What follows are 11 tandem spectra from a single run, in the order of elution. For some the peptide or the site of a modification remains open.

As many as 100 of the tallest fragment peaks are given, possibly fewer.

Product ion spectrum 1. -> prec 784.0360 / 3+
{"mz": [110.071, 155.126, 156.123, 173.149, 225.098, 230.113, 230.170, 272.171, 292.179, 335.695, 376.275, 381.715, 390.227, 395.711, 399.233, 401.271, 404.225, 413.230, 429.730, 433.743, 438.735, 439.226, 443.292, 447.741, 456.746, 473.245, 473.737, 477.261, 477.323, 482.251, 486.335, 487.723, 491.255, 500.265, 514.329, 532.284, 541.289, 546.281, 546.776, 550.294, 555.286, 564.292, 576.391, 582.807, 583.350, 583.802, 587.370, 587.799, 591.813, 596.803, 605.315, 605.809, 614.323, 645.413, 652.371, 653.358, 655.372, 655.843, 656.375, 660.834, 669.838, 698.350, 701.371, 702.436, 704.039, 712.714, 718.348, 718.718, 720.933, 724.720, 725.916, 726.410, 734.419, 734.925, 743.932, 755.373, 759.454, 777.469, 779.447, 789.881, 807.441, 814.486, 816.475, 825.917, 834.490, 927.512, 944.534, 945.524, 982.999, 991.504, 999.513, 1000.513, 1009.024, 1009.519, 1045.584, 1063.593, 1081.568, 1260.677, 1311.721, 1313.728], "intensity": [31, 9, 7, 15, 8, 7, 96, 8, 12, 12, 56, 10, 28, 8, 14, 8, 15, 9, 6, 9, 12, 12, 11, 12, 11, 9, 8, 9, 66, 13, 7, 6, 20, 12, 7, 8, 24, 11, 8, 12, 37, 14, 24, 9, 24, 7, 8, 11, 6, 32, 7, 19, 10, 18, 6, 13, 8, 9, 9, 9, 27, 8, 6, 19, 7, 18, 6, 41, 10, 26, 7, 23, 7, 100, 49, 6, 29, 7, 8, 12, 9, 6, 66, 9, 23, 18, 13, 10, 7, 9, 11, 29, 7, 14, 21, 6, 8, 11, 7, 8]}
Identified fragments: {"110.071": "imm. H", "230.170": "cleaved tag", "292.179": "b4-98^2+", "335.695": "b5-98^2+", "376.275": "y1", "404.225": "b6-98^2+", "443.292": "b2", "447.741": "b7-98^2+", "477.323": "y2", "486.335": "a3", "487.723": "b7-18^2+", "491.255": "b8-98^2+", "514.329": "b3", "555.286": "b9-98^2+", "576.391": "y3", "583.350": "b4-98", "605.809": "b10-98^2+", "645.413": "y4-98", "669.838": "b11-98^2+", "698.350": "b12-98^2+", "702.436": "y5-98", "755.373": "b14-98^2+", "759.454": "y6-98", "807.441": "b6-98", "816.475": "y7-98", "944.534": "y8-98", "1045.584": "y9-98", "1260.677": "y11-98"}
Best match: (+229.16)-GRAS(+79.97)SHSSQTQGGGS(+79.97)VTK(+229.16) (good, 90%); or (+229.16)-GRASS(+79.97)HSSQTQGGGS(+79.97)VTK(+229.16) (speculative, 5%)
The site of the modification is ambiguous.
PTMs: a TMT 6/10/11-plex tag on the N-terminus, phosphorylation on S4, phosphorylation on S15 and a TMT 6/10/11-plex tag on K18
Matched intensity: 42%
Neutral mass: 2349.086 Da
Order not fixed by the main ion series: G1-R2, S4-S15

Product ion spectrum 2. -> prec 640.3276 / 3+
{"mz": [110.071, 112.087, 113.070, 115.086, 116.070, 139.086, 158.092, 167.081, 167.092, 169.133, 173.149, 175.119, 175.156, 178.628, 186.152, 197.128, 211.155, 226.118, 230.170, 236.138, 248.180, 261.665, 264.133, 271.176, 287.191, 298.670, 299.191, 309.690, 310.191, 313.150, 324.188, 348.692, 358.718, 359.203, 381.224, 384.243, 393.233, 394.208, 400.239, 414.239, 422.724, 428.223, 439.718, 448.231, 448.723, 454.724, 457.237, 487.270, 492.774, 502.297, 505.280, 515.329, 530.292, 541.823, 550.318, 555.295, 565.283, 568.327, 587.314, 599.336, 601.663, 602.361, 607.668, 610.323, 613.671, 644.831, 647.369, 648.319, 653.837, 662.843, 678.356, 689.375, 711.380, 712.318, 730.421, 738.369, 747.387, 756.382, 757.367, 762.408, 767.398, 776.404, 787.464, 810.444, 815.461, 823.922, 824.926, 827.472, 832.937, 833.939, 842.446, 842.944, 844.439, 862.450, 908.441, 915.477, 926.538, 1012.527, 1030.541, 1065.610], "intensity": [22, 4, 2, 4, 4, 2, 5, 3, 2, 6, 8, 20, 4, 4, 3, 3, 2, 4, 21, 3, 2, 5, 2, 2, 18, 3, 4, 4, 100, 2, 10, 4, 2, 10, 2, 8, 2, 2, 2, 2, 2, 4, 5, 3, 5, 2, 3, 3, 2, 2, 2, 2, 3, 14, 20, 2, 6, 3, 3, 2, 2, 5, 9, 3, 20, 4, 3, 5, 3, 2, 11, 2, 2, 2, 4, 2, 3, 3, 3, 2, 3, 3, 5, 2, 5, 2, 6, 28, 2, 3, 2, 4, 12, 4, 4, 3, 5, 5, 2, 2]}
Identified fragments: {"110.071": "imm. H", "112.087": "imm. R-17", "158.092": "y1-17", "175.119": "y1", "230.170": "cleaved tag", "271.176": "y2-17", "313.150": "internal PQS", "400.239": "b2-98", "414.239": "y7^2+", "448.231": "b6-98^2+", "487.270": "b3-98", "515.329": "y4", "541.823": "y9^2+", "599.336": "y10^2+", "602.361": "y5", "607.668": "prec-98^3+", "610.323": "b9-98^2+", "653.837": "b10-98^2+", "711.380": "y12^2+", "730.421": "y6", "767.398": "b12-98^2+", "810.444": "y7-17", "827.472": "y7", "926.538": "y8", "1065.610": "y9-17"}
Best match: (+229.16)-S(+79.97)TSHDRVPQSVQIR (fair, 70%); or (+229.16)-ST(+79.97)SHDRVPQSVQIR (speculative, 25%)
The site of the modification is ambiguous.
Neutral mass: 1917.961 Da

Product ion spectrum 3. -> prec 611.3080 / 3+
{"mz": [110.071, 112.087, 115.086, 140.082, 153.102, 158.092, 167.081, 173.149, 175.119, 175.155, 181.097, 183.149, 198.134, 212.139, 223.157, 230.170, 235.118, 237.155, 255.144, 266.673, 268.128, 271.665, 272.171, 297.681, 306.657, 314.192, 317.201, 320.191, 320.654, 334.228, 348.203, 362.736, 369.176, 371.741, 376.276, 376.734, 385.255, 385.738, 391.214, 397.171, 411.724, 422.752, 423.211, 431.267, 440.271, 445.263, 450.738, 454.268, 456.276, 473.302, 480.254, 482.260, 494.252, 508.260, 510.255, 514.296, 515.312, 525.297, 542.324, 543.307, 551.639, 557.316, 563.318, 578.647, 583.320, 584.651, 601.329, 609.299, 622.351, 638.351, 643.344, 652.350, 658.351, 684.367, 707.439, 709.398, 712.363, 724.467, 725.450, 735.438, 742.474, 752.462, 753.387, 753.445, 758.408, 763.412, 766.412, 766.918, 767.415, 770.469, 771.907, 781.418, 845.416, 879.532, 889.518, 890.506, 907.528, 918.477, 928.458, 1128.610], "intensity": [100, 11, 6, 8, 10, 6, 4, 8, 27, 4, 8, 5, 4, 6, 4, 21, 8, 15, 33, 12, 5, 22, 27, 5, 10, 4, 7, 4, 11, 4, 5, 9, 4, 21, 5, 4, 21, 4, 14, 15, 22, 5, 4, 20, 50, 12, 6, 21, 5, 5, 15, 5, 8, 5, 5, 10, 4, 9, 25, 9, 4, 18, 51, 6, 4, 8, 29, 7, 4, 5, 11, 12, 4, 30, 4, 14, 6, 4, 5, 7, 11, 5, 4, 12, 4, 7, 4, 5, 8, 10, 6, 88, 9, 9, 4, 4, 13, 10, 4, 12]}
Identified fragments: {"110.071": "imm. H", "112.087": "imm. R-17", "158.092": "y1-17", "175.119": "y1", "230.170": "cleaved tag", "237.155": "b2^2+", "255.144": "y2-17", "271.665": "b3-98^2+", "272.171": "y2", "317.201": "b1", "320.191": "b4-98^2+", "320.654": "b3^2+", "348.203": "internal PLH", "369.176": "b4^2+", "376.734": "b5-98^2+", "385.255": "y3", "391.214": "y7-64^2+", "423.211": "y7^2+", "445.263": "b6-98^2+", "456.276": "b2-17", "473.302": "b2", "494.252": "b6^2+", "514.296": "y4", "542.324": "b3-98", "578.647": "prec-98^3+", "583.320": "y5-18", "601.329": "y5", "684.367": "y6-64", "752.462": "b5-98", "781.418": "y7-64", "845.416": "y7", "889.518": "b6-98", "918.477": "y8-64", "1128.610": "y10-64"}
Best match: (+229.16)-SRS(+79.97)PLHPM(+15.99)SEIPR (firm, 99%)
PTMs: a TMT 6/10/11-plex tag on the N-terminus, phosphorylation on S3 and oxidation on M8
Matched intensity: 50%
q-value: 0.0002
Neutral mass: 1830.902 Da
Order not fixed by the main ion series: L5-H6, P7-M8

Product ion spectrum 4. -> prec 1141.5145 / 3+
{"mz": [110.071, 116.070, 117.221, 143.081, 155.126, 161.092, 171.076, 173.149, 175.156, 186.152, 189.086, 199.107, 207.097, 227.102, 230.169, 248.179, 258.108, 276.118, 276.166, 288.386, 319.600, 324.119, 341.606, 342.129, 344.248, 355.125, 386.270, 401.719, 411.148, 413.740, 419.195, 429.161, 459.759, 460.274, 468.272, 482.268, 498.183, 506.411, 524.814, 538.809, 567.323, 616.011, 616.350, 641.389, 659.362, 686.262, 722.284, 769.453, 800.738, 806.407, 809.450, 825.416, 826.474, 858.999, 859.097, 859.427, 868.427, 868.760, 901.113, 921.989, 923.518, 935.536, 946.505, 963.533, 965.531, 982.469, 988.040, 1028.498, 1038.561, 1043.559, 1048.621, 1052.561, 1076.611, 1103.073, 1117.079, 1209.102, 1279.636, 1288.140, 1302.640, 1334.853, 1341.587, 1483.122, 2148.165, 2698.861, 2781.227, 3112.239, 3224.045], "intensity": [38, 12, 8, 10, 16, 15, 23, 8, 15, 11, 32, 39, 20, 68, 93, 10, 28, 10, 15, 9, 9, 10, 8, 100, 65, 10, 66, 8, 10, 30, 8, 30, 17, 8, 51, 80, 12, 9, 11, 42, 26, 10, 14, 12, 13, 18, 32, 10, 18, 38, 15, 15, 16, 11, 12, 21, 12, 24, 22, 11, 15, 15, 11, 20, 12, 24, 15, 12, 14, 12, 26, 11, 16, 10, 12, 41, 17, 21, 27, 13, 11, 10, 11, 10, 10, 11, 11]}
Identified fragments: {"110.071": "imm. H", "189.086": "y2-18", "207.097": "y2", "230.169": "cleaved tag", "276.118": "y3-18", "324.119": "internal PED-18", "342.129": "internal PED", "386.270": "b1", "413.740": "b6^2+", "429.161": "internal PEDS", "482.268": "b7^2+", "538.809": "b8^2+", "567.323": "b9^2+", "616.350": "internal EK(+229.16)E", "641.389": "b4", "722.284": "y7", "769.453": "b5", "809.450": "b6-17", "826.474": "b6", "858.999": "b12^2+", "923.518": "b13^2+", "935.536": "a7", "946.505": "b7-17", "963.533": "b7", "988.040": "b14^2+", "1043.559": "b15-18^2+", "1048.621": "a8", "1052.561": "b15^2+", "1076.611": "b8", "1117.079": "b16^2+", "1209.102": "b18-98^2+"}
Best match: (+229.16)-RPGTQGHLGPEK(+229.16)EEEES(+79.97)DGEPEDSSTS (firm, 99%)
PTMs: a TMT 6/10/11-plex tag on the N-terminus, a TMT 6/10/11-plex tag on K12 and phosphorylation on S17
Matched intensity: 48%
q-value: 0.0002
Neutral mass: 3421.522 Da
Order not fixed by the main ion series: P2-T4, P10-K12, S17-E20, P21-S25, T26-S27

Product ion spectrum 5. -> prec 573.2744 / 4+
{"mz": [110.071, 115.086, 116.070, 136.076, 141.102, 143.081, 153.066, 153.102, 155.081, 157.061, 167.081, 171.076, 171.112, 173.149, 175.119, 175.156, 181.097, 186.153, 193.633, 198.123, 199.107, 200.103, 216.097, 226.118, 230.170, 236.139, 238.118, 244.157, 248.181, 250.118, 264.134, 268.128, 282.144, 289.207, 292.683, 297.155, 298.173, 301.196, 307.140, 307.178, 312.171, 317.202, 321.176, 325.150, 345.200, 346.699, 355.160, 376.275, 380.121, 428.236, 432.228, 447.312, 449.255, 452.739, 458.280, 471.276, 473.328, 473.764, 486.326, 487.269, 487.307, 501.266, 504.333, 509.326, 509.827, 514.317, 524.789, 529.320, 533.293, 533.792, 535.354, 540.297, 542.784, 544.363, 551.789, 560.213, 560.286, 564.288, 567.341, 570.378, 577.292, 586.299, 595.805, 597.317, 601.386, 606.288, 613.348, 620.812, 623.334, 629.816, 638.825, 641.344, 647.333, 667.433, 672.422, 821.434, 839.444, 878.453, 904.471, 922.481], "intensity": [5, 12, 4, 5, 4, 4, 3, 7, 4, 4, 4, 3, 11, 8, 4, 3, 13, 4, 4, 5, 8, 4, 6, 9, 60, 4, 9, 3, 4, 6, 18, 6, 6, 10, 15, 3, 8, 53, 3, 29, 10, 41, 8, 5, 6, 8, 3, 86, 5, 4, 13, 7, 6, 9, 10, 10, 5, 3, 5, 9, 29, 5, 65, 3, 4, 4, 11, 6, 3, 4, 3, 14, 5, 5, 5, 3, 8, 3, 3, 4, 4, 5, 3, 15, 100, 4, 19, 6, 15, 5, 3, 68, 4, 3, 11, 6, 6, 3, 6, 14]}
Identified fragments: {"155.081": "internal PG", "171.112": "internal TP-28", "181.097": "internal TP-18", "198.123": "internal PQ-28", "199.107": "internal TP", "200.103": "internal QA", "216.097": "internal SQ", "226.118": "internal PQ", "230.170": "cleaved tag", "244.157": "y2-17^2+", "289.207": "a1", "292.683": "y3-17^2+", "297.155": "internal QAP", "301.196": "y3^2+", "317.202": "b1", "376.275": "y1", "380.121": "internal PTT(+79.97)", "471.276": "b3", "486.326": "y2-18", "487.307": "y2-17", "504.333": "y2", "540.297": "b4-98", "601.386": "y3", "641.344": "b5-98", "672.422": "y4", "839.444": "b7-98"}
Best match: (+229.16)-SPGS(+79.97)TPTT(+79.97)PTSSQAPQK(+229.16) (tentative, 40%); or (+229.16)-SPGST(+79.97)PTT(+79.97)PTSSQAPQK(+229.16) (speculative, 30%); or (+229.16)-SPGS(+79.97)TPTTPT(+79.97)SSQAPQK(+229.16) (speculative, 5%); or (+229.16)-SPGS(+79.97)TPTTPTS(+79.97)SQAPQK(+229.16) (speculative, 5%)
The site of the modification is ambiguous.
Neutral mass: 2289.068 Da

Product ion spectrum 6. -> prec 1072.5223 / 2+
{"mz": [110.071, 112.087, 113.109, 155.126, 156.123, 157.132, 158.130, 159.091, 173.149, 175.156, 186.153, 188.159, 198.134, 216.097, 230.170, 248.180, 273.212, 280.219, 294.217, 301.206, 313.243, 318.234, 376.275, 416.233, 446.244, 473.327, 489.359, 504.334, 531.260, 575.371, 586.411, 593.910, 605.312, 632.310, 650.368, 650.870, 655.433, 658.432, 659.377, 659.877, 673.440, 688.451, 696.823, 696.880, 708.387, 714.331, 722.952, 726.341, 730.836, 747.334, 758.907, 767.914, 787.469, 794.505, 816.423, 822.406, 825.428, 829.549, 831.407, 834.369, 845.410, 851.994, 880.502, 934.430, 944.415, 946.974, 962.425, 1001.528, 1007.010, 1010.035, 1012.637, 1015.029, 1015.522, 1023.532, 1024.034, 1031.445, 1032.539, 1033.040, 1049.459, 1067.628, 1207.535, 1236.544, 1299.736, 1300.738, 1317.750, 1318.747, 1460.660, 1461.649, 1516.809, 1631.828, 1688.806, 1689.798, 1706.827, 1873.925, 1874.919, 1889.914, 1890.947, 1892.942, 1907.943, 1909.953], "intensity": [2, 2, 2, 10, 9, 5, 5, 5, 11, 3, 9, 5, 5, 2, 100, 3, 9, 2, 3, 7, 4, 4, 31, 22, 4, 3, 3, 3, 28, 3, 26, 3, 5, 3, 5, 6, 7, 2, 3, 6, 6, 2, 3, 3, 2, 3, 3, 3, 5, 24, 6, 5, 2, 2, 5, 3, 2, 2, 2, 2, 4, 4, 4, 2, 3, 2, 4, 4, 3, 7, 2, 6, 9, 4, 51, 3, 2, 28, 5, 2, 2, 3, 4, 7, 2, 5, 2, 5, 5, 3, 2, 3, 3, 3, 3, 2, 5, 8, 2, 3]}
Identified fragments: {"112.087": "imm. R-17", "159.091": "imm. W", "230.170": "cleaved tag", "273.212": "a1", "301.206": "b1", "376.275": "y1", "416.233": "b2", "489.359": "y2", "531.260": "b3", "586.411": "y3", "632.310": "b4", "650.368": "y9-98^2+", "650.870": "y9-98^2+ iso1", "655.433": "y4-18", "673.440": "y4", "730.836": "b11-98^2+", "747.334": "b5", "829.549": "y5", "834.369": "b6", "934.430": "a7", "944.415": "b7-18", "962.425": "b7", "1023.532": "prec-98^2+", "1031.445": "b8-98", "1299.736": "y9-98", "1460.660": "b11-98"}
Best match: (+229.16)-ADDTDSQS(+79.97)WRSPLK(+229.16) (tentative, 50%); or (+229.16)-ADDTDSQSWRS(+79.97)PLK(+229.16) (tentative, 45%)
The site of the modification is ambiguous.
Neutral mass: 2143.030 Da

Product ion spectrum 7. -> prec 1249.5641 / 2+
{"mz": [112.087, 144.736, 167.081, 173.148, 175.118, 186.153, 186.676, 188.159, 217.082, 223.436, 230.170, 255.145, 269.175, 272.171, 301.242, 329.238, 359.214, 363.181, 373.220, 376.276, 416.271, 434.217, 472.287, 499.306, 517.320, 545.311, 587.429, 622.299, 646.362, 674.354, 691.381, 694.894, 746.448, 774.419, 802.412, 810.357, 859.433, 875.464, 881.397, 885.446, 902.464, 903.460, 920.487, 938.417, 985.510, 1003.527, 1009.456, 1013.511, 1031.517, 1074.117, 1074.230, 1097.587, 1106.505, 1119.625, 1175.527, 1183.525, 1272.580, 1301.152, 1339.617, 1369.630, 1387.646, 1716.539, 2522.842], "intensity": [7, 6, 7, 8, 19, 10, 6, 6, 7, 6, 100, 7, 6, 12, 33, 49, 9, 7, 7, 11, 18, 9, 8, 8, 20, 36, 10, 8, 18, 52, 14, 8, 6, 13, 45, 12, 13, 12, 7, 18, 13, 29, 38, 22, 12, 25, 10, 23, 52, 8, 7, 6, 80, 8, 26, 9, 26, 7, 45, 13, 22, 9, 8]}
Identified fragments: {"112.087": "imm. R-17", "175.118": "y1", "217.082": "internal SE", "230.170": "cleaved tag", "301.242": "a1", "329.238": "b1", "363.181": "y3", "416.271": "b2", "434.217": "y4", "517.320": "a3", "545.311": "b3", "622.299": "y6", "646.362": "a4", "674.354": "b4", "774.419": "a5", "802.412": "b5", "810.357": "y8", "875.464": "a6", "881.397": "y9", "885.446": "b6-18", "903.460": "b6", "938.417": "y10", "1003.527": "a7", "1009.456": "y11", "1013.511": "b7-18", "1031.517": "b7", "1106.505": "y12", "1175.527": "y13-98", "1272.580": "y14-98", "1369.630": "y15-98"}
Best match: (+229.16)-VSEEQTQPPS(+79.97)PAGAGMSTAMGR (firm, 99%)
PTMs: a TMT 6/10/11-plex tag on the N-terminus and phosphorylation on S10
Matched intensity: 69%
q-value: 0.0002
Neutral mass: 2497.114 Da
Order not fixed by the main ion series: P8-S10, G15-M16, S17-T18, M20-G21

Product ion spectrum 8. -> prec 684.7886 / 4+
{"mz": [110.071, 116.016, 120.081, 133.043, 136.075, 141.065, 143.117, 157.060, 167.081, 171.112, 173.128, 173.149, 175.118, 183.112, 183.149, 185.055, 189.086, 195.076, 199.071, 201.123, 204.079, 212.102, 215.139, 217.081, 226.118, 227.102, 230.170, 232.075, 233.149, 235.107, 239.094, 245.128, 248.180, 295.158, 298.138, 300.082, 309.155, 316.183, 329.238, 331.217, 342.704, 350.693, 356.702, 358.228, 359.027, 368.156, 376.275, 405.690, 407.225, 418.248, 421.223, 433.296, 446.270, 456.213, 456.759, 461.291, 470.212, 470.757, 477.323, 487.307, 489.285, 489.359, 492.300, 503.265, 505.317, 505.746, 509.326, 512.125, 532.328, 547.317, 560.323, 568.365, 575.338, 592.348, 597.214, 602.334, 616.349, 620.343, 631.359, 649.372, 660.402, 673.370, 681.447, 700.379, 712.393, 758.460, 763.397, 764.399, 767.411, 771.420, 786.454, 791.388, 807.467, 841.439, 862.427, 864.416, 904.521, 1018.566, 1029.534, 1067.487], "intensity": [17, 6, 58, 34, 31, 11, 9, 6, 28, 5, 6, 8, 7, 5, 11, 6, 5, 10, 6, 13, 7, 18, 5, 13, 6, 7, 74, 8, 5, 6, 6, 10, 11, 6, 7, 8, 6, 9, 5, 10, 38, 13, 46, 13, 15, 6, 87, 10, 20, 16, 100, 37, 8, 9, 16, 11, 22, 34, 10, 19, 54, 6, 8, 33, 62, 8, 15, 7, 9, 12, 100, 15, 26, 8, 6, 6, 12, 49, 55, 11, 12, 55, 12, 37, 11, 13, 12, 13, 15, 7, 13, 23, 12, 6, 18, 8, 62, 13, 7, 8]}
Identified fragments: {"120.081": "imm. F", "133.043": "imm. C(cam)", "230.170": "cleaved tag", "331.217": "b1", "376.275": "y1", "418.248": "b2", "461.291": "a3", "487.307": "y2-18", "489.285": "b3", "505.317": "y2", "532.328": "a4", "560.323": "b4", "602.334": "y3-18", "620.343": "y3", "631.359": "b5", "763.397": "a6", "767.411": "y4", "791.388": "b6", "862.427": "b7"}
Best match: (+229.16)-TSAAAC(+57.02)AVT(+79.97)DLS(+79.97)DDSDFDEK(+229.16) (tentative, 50%); or (+229.16)-TSAAAC(+57.02)AVT(+79.97)DLSDDS(+79.97)DFDEK(+229.16) (speculative, 30%); or (+229.16)-TSAAAC(+57.02)AVTDLS(+79.97)DDS(+79.97)DFDEK(+229.16) (speculative, 20%)
The site of the modification is ambiguous.
Neutral mass: 2735.125 Da

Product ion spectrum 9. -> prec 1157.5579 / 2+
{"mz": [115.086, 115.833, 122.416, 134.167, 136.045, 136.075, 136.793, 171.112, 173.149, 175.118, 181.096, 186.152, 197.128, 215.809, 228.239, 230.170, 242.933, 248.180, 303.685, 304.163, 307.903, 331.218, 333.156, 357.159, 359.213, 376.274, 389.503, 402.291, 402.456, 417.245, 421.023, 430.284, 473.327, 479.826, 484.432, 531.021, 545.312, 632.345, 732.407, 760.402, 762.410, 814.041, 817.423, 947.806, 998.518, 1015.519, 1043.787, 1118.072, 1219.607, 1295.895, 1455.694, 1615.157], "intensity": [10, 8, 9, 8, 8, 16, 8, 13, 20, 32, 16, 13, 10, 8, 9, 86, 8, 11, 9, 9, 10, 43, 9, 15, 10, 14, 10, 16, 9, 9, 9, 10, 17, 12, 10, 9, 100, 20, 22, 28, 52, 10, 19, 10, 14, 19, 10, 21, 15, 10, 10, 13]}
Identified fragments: {"175.118": "y1", "197.128": "internal PV", "230.170": "cleaved tag", "304.163": "y2", "331.218": "b1", "357.159": "internal PVC(+57.02)", "402.291": "a2", "417.245": "y3", "430.284": "b2", "545.312": "b3", "632.345": "b4", "732.407": "a5", "760.402": "b5", "762.410": "y6", "817.423": "b6", "1015.519": "b8"}
Best match: (+229.16)-TVDSQGPTPVC(+57.02)T(+79.97)PTFLER (tentative, 55%); or (+229.16)-TVDSQGPT(+79.97)PVC(+57.02)TPTFLER (tentative, 45%)
The site of the modification is ambiguous.
Neutral mass: 2313.101 Da

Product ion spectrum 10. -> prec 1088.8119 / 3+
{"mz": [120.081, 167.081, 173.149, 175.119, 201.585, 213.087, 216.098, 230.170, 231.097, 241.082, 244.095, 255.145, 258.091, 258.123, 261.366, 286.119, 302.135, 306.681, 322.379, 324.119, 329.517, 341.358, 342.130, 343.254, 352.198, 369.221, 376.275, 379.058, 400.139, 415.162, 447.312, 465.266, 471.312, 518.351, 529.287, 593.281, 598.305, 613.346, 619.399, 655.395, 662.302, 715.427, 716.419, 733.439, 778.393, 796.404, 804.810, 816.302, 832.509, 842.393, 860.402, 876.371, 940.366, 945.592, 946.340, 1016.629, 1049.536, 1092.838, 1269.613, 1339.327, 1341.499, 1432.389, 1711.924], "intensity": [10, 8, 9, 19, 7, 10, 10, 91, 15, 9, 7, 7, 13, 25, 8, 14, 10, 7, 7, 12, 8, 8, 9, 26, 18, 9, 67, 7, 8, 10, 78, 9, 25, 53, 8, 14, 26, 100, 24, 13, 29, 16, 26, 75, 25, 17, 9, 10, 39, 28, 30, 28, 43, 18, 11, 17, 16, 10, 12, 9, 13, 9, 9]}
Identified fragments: {"120.081": "imm. F", "213.087": "internal ET-18", "216.098": "internal NT", "230.170": "cleaved tag", "231.097": "internal ET", "258.091": "internal PC(+57.02)", "302.135": "internal TEA", "376.275": "y1", "447.312": "y2", "518.351": "y3", "593.281": "b3", "619.399": "y4", "662.302": "b4-98", "715.427": "y5-18", "716.419": "y5-17", "733.439": "y5", "832.509": "y6", "860.402": "b6-98", "940.366": "b6-18", "945.592": "y7", "1016.629": "y8", "1341.499": "b10-98"}
Best match: (+229.16)-M(+15.99)SES(+79.97)PTPC(+57.02)S(+79.97)GSSFEETEALVNTAAK(+229.16) (tentative, 40%); or (+229.16)-M(+15.99)SES(+79.97)PT(+79.97)PC(+57.02)SGSSFEETEALVNTAAK(+229.16) (speculative, 15%); or (+229.16)-M(+15.99)SES(+79.97)PTPC(+57.02)SGSS(+79.97)FEETEALVNTAAK(+229.16) (speculative, 15%); or (+229.16)-M(+15.99)SES(+79.97)PTPC(+57.02)SGS(+79.97)SFEETEALVNTAAK(+229.16) (speculative, 10%)
The site of the modification is ambiguous.
Neutral mass: 3263.414 Da

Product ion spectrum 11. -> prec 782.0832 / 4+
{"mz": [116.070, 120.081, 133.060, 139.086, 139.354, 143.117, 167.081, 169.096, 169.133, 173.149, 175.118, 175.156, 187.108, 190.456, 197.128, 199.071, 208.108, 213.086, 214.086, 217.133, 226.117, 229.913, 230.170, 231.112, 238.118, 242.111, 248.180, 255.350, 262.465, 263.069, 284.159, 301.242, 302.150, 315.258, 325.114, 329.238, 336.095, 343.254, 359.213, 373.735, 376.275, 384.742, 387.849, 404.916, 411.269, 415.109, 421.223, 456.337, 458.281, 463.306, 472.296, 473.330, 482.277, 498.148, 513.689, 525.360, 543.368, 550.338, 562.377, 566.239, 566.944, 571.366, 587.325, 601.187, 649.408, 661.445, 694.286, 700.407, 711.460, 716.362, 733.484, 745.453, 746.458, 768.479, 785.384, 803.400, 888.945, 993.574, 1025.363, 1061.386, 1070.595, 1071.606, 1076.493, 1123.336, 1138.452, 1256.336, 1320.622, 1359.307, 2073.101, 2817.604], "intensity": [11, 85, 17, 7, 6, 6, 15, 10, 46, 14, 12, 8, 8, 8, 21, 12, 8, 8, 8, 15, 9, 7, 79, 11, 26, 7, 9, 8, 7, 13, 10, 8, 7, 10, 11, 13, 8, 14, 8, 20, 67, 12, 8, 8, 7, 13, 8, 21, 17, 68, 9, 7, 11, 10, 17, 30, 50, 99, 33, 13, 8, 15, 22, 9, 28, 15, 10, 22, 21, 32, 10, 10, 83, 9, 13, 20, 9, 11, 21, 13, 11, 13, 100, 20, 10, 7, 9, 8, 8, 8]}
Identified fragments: {"120.081": "imm. F", "133.060": "y1", "230.170": "cleaved tag", "315.258": "a1", "343.254": "b1", "456.337": "b2", "525.360": "b3-18", "543.368": "b3", "711.460": "b5", "768.479": "b6", "1070.595": "b10", "1071.606": "b10 iso1"}
Best match: (+229.16)-LLSPAGSSGAPAS(+79.97)PAC(+57.02)SS(+79.97)PPSSEFM(+15.99)DVN (speculative, 35%); or (+229.16)-LLSPAGSSGAPAS(+79.97)PAC(+57.02)S(+79.97)SPPSSEFM(+15.99)DVN (speculative, 10%); or (+229.16)-LLSPAGSSGAPAS(+79.97)PAC(+57.02)SSPPS(+79.97)SEFM(+15.99)DVN (speculative, 10%); or (+229.16)-LLSPAGSSGAPAS(+79.97)PAC(+57.02)SSPPSS(+79.97)EFM(+15.99)DVN (speculative, 5%)
The site of the modification is ambiguous.
Neutral mass: 3124.304 Da

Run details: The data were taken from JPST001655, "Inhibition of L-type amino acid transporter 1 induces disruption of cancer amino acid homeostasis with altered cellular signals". Sample: Homo sapiens. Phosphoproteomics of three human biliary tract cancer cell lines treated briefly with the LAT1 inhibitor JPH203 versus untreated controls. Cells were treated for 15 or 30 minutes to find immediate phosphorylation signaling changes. Recorded for this sample: material: biliary tract cancer cells; strain: KKU-100; time: 15 min; extract: Fe(III)-IMAC phosphopeptide enrichment. Digestion of the proteins employed trypsin. Data acquired on Q Exactive.